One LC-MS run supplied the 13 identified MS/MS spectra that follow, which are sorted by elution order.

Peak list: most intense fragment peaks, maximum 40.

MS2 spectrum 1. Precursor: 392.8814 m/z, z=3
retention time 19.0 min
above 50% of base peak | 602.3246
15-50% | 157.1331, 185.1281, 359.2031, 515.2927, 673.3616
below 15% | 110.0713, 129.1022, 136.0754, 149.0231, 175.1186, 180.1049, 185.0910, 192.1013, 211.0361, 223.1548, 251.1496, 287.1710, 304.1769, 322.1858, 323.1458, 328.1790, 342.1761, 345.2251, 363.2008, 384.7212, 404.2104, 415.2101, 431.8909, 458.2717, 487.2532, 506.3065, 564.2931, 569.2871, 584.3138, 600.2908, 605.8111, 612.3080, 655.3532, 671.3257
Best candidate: HLAALAGQHMK
Posterior probability: 0.90
Peaks accounted for: 415.2101 [y3 +HMK], 600.2908 [y5 +GQ], 671.3257 [y6 +A], 251.1496 [b2 +HL], 322.1858 [b3 +A], 506.3065 [b5 +AL], 129.1022 [y1-H2O], 304.1769 [b3-H2O], 223.1548 [a2], 110.0713 [Imm-H]

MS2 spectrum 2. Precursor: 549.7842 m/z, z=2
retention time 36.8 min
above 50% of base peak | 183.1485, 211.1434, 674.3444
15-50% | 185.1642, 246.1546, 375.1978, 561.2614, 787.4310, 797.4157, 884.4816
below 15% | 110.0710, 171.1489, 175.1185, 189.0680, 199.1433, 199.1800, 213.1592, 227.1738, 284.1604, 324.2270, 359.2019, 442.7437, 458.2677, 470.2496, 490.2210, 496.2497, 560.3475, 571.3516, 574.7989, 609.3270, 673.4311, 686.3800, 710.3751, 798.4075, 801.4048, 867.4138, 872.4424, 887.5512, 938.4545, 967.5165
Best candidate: MGISTIASYR
Posterior probability: 0.99
Peaks accounted for: 175.1185 [y1 +R], 496.2497 [y4 +ASY], 609.3270 [y5 +I], 710.3751 [y6 +T], 797.4157 [y7 +S], 967.5165 [y9 +GI], 189.0680 [b2 +MG], 490.2210 [b5 +IST], 674.3444 [b7 +IA]
Looks chimeric with: LVPIIADEAR (2+, m/z 548.82): 213.1592 [b2], 246.1546 [y2], 375.1978 [y3], 561.2614 [y5], 787.4310 [y7], 884.4816 [y8]

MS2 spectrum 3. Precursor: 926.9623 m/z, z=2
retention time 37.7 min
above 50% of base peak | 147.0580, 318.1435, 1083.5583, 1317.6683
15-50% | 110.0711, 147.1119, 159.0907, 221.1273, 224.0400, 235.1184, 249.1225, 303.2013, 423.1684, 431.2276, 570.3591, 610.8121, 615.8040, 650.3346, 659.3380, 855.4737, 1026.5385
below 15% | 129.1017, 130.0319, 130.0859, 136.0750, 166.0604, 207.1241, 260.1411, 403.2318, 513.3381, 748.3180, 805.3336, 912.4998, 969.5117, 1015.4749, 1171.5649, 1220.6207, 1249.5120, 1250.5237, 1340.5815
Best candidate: TFC[+71.0371]IPHGGGGPGMGPIGVK
Posterior probability: 0.90
Peaks accounted for: 147.1119 [y1 +K], 303.2013 [y3 +GV], 513.3381 [y5 +PI], 570.3591 [y6 +G], 855.4737 [y9 +PGM], 912.4998 [y10 +G], 969.5117 [y11 +G], 1026.5385 [y12 +G], 1083.5583 [y13 +G], 1220.6207 [y14 +H], 610.8121 [y14²⁺], 1317.6683 [y15 +P], 659.3380 [y15²⁺], 249.1225 [b2 +TF], 423.1684 [b3 +C[+71.0371]], 1340.5815 [b14], 129.1017 [y1-H2O], 130.0859 [y1-NH3], 221.1273 [a2], 207.1241 [PH-CO internal], 235.1184 [PH internal], 110.0711 [Imm-H]

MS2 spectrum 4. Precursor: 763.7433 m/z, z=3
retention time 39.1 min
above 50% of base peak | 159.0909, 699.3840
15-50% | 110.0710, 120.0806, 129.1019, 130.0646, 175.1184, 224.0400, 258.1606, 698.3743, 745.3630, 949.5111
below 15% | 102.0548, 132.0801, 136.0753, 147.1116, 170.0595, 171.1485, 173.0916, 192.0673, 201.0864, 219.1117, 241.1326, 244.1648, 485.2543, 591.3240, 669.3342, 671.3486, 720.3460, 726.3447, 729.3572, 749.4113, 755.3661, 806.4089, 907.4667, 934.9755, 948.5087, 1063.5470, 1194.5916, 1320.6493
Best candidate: LGLHAVQLHGAEDQAYINALR
Posterior probability: 0.90
Peaks accounted for: 175.1184 [y1 +R], 1063.5470 [y9], 1320.6493 [y12 +GAE], 729.3572 [y13²⁺ +H], 934.9755 [y17²⁺], 671.3486 [b13²⁺], 720.3460 [y13-H2O²⁺], 102.0548 [Imm-E], 110.0710 [Imm-H], 136.0753 [Imm-Y]

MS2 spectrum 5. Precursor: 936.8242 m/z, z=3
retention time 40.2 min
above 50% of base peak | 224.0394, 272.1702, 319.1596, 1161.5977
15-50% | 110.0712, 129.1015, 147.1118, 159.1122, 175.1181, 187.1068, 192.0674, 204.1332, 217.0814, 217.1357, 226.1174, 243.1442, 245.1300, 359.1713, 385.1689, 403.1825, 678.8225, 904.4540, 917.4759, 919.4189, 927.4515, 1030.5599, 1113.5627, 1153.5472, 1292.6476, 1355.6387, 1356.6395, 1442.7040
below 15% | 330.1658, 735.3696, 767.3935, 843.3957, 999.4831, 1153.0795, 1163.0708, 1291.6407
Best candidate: MLNKPVEEVNVITC[+71.0371]HLGNGGSVTAVR
Posterior probability: 0.90
Peaks accounted for: 175.1181 [y1 +R], 917.4759 [y10], 1030.5599 [y11 +L], 1442.7040 [y14 +TC[+71.0371]H], 1161.5977 [y22²⁺], 245.1300 [b2 +ML], 359.1713 [b3 +N], 1153.0795 [y22-NH3²⁺], 217.1357 [a2], 110.0712 [Imm-H]

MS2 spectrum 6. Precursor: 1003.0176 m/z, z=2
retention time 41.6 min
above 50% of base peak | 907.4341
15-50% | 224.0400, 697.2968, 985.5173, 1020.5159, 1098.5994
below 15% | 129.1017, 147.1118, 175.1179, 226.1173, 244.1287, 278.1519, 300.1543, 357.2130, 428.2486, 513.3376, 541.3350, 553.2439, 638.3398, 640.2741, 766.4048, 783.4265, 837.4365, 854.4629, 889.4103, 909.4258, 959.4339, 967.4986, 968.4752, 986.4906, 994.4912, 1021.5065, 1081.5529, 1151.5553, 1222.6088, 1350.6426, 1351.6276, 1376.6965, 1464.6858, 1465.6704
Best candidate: KDLALNQAMIPLGSC[+71.0371]TMK
Posterior probability: 0.90
Peaks accounted for: 147.1118 [y1 +K], 278.1519 [y2 +M], 553.2439 [y4 +C[+71.0371]T], 640.2741 [y5 +S], 697.2968 [y6 +G], 907.4341 [y8 +PL], 1020.5159 [y9 +I], 1151.5553 [y10 +M], 1222.6088 [y11 +A], 1350.6426 [y12 +Q], 1464.6858 [y13 +N], 244.1287 [b2 +KD], 357.2130 [b3 +L], 428.2486 [b4 +A], 541.3350 [b5 +L], 783.4265 [b7 +NQ], 854.4629 [b8 +A], 985.5173 [b9 +M], 1098.5994 [b10 +I], 129.1017 [y1-H2O], 889.4103 [y8-H2O], 226.1173 [b2-H2O], 638.3398 [b6-NH3], 766.4048 [b7-NH3], 837.4365 [b8-NH3], 967.4986 [b9-H2O], 968.4752 [b9-NH3], 1081.5529 [b10-NH3], 513.3376 [a5], 994.4912 [prec-NH3²⁺], 300.1543 [DLA internal]

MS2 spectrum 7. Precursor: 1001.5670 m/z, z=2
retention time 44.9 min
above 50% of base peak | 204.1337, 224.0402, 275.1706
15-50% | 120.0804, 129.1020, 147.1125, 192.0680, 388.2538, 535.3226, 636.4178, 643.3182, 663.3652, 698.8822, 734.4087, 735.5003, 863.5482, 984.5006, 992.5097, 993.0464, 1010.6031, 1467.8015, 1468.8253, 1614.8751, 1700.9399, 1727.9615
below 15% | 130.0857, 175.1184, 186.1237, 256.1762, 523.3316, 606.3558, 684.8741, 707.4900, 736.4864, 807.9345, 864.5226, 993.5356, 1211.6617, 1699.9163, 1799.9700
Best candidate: VRAPVIVQFSNGGAAFIAGK
Posterior probability: 0.99
Peaks accounted for: 147.1125 [y1 +K], 204.1337 [y2 +G], 275.1706 [y3 +A], 388.2538 [y4 +I], 535.3226 [y5 +F], 606.3558 [y6 +A], 734.4087 [y8 +GA], 992.5097 [y11 +SNG], 256.1762 [b2 +VR], 523.3316 [b5 +APV], 636.4178 [b6 +I], 735.5003 [b7 +V], 863.5482 [b8 +Q], 1010.6031 [b9 +F], 663.3652 [b13²⁺], 698.8822 [b14²⁺ +A], 1467.8015 [b15 +A], 1614.8751 [b16 +F], 807.9345 [b16²⁺], 1727.9615 [b17 +I], 129.1020 [y1-H2O], 130.0857 [y1-NH3], 186.1237 [y2-H2O], 707.4900 [a7], 993.0464 [prec-NH3²⁺], 120.0804 [Imm-F]

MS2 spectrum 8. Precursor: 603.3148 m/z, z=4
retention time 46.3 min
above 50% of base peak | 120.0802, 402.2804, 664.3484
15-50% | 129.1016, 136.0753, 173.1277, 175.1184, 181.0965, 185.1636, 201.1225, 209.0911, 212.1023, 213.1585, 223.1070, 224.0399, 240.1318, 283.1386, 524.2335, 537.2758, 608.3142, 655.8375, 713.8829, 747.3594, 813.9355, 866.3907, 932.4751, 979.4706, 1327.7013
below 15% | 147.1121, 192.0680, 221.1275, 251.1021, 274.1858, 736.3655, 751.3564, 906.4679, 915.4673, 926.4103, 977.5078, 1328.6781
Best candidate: DGISYTFSIVPNALGKDDDVRK
Posterior probability: 0.90
Peaks accounted for: 147.1121 [y1 +K], 402.2804 [y3 +VR], 747.3594 [y6 +DDD], 932.4751 [y8 +GK], 1327.7013 [y12], 664.3484 [y12²⁺], 713.8829 [y13²⁺ +V], 813.9355 [y15²⁺ +SI], 129.1016 [y1-H2O], 655.8375 [y12-NH3²⁺], 283.1386 [PNA internal], 120.0802 [Imm-F], 136.0753 [Imm-Y]

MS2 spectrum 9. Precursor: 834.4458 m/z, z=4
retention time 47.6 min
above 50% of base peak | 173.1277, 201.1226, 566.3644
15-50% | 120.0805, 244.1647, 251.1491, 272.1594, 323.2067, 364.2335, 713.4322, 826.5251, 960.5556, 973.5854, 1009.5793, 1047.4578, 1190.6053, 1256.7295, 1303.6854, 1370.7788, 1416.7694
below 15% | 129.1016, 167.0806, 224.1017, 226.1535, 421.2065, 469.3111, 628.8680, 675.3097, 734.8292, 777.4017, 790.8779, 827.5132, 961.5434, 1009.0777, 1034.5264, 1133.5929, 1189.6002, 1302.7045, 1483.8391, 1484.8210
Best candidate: TVAPSTC[+71.0371]SKPTC[+71.0371]PPPELLGGPSVFIFPPKPK
Posterior probability: 0.90
Peaks accounted for: 244.1647 [y2 +PK], 469.3111 [y4 +PK], 566.3644 [y5 +P], 713.4322 [y6 +F], 826.5251 [y7 +I], 973.5854 [y8 +F], 1256.7295 [y11 +PSV], 628.8680 [y11²⁺], 1370.7788 [y13 +GG], 960.5556 [y18²⁺], 1009.0777 [y19²⁺ +P], 1302.7045 [y24²⁺], 201.1226 [b2 +TV], 272.1594 [b3 +A], 129.1016 [y1-H2O], 226.1535 [y2-H2O], 173.1277 [a2], 323.2067 [PPK internal], 421.2065 [PPPE internal], 675.3097 [PSTC[+71.0371]SK internal], 120.0805 [Imm-F], 1009.5793 [y19²⁺+i]

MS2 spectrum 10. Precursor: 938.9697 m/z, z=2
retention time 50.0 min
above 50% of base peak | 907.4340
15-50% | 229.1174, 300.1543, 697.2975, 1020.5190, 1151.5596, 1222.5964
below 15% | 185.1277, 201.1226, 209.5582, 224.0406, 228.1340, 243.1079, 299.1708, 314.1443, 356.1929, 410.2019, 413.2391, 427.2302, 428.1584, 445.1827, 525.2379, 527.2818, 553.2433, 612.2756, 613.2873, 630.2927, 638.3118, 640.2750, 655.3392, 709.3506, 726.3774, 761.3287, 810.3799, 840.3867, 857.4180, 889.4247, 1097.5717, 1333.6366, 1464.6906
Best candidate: DLALNQAMIPLGSC[+71.0371]TMK
Posterior probability: 0.90
Peaks accounted for: 553.2433 [y4], 640.2750 [y5 +S], 697.2975 [y6 +G], 810.3799 [y7 +L], 907.4340 [y8 +P], 1020.5190 [y9 +I], 1151.5596 [y10 +M], 1222.5964 [y11 +A], 1464.6906 [y13 +NQ], 229.1174 [b2 +DL], 300.1543 [b3 +A], 413.2391 [b4 +L], 527.2818 [b5 +N], 655.3392 [b6 +Q], 726.3774 [b7 +A], 857.4180 [b8 +M], 889.4247 [y8-H2O], 1333.6366 [y12-NH3], 638.3118 [b6-NH3], 709.3506 [b7-NH3], 840.3867 [b8-NH3], 201.1226 [a2], 185.1277 [LA internal], 228.1340 [LN internal], 243.1079 [NQ internal], 299.1708 [ALN internal], 314.1443 [NQA internal], 356.1929 [LNQ internal], 427.2302 [ALNQ internal], 445.1827 [NQAM internal], 630.2927 [PLGSC[+71.0371]T internal]

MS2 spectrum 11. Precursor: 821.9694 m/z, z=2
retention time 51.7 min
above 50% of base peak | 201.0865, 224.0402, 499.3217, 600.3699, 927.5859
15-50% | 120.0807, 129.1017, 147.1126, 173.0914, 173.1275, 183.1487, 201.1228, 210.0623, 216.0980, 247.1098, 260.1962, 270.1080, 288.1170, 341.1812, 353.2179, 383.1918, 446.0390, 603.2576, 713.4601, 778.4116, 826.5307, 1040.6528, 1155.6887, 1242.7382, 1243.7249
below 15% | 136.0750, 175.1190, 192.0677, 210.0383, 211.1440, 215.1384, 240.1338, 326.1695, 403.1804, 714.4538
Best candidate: AESLSDITLITPAALK
Posterior probability: 0.99
Peaks accounted for: 147.1126 [y1 +K], 260.1962 [y2 +L], 499.3217 [y5 +PAA], 600.3699 [y6 +T], 713.4601 [y7 +I], 826.5307 [y8 +L], 927.5859 [y9 +T], 1040.6528 [y10 +I], 1155.6887 [y11 +D], 1242.7382 [y12 +S], 201.0865 [b2 +AE], 288.1170 [b3 +S], 603.2576 [b6 +LSD], 129.1017 [y1-H2O], 270.1080 [b3-H2O], 383.1918 [b4-H2O], 173.0914 [a2], 173.1275 [SL-CO internal], 201.1228 [SL internal], 215.1384 [IT internal], 240.1338 [PAA internal], 341.1812 [TPAA internal], 353.2179 [PAAL internal], 403.1804 [SLSD internal]

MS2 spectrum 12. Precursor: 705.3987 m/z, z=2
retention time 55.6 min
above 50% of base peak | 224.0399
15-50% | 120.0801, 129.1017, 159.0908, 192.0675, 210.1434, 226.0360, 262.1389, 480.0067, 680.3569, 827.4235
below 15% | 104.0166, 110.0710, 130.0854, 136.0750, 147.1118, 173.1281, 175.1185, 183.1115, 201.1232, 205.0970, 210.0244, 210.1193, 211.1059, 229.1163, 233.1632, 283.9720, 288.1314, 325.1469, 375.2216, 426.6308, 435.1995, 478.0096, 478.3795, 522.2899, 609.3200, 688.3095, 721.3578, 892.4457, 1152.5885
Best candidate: LLNNKFASFIDK
Posterior probability: 0.90
Peaks accounted for: 147.1118 [y1 +K], 262.1389 [y2 +D], 375.2216 [y3 +I], 522.2899 [y4 +F], 609.3200 [y5 +S], 680.3569 [y6 +A], 827.4235 [y7 +F], 129.1017 [y1-H2O], 130.0854 [y1-NH3], 120.0801 [Imm-F]

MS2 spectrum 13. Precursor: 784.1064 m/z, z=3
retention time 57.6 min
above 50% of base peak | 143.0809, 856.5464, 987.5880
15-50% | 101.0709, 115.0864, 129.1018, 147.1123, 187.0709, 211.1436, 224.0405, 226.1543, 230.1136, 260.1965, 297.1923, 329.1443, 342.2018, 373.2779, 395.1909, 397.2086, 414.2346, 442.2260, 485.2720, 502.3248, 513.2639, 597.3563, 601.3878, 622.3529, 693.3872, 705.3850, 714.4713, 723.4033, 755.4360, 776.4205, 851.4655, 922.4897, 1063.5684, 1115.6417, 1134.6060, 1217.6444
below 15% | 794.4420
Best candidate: AAEGIAPKPLDATQMAALVELLK
Posterior probability: 0.99
Peaks accounted for: 147.1123 [y1 +K], 260.1965 [y2 +L], 373.2779 [y3 +L], 502.3248 [y4 +E], 601.3878 [y5 +V], 714.4713 [y6 +L], 856.5464 [y8 +AA], 987.5880 [y9 +M], 1115.6417 [y10 +Q], 143.0809 [b2 +AA], 329.1443 [b4 +EG], 442.2260 [b5 +I], 513.2639 [b6 +A], 1063.5684 [b11], 1134.6060 [b12 +A], 129.1018 [y1-H2O], 1217.6444 [b13-H2O], 115.0864 [a2], 414.2346 [a5], 485.2720 [a6], 187.0709 [EG internal], 211.1436 [PL internal], 226.1543 [PK internal], 230.1136 [TQ internal], 297.1923 [APK internal], 342.2018 [LVE internal], 397.2086 [PLDA internal], 622.3529 [PKPLDA internal], 101.0709 [Imm-Q]

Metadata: Digestion: trypsin. The peptides were measured on Q Exactive HF.